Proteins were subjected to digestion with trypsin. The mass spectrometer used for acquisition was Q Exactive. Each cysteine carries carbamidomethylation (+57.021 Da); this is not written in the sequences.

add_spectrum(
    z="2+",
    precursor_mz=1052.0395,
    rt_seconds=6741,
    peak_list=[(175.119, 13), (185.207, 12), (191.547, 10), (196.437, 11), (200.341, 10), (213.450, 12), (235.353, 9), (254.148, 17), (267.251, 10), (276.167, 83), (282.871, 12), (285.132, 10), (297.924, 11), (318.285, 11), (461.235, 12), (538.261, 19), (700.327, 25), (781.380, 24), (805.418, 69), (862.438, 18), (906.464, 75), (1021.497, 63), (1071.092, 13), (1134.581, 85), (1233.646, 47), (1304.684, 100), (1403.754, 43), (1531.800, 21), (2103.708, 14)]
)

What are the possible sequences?
1. ATVDGQQVAVIDTPGLFDTR (99%)

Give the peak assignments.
{"175.119": "y1", "254.148": "b3-18", "276.167": "y2", "538.261": "y4", "700.327": "b7", "781.380": "b8-18", "805.418": "y7", "906.464": "y8", "1021.497": "y9", "1134.581": "y10", "1233.646": "y11", "1304.684": "y12", "1403.754": "y13", "1531.800": "y14"}

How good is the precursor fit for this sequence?
The calculated m/z comes out at 1052.0395, for an error of 0.0 ppm.

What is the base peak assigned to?
m/z 1304.684 is assigned as y12, that is, the last 12 residues (AVIDTPGLFDTR), charge 1+.

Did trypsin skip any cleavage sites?
Missed cleavages: none.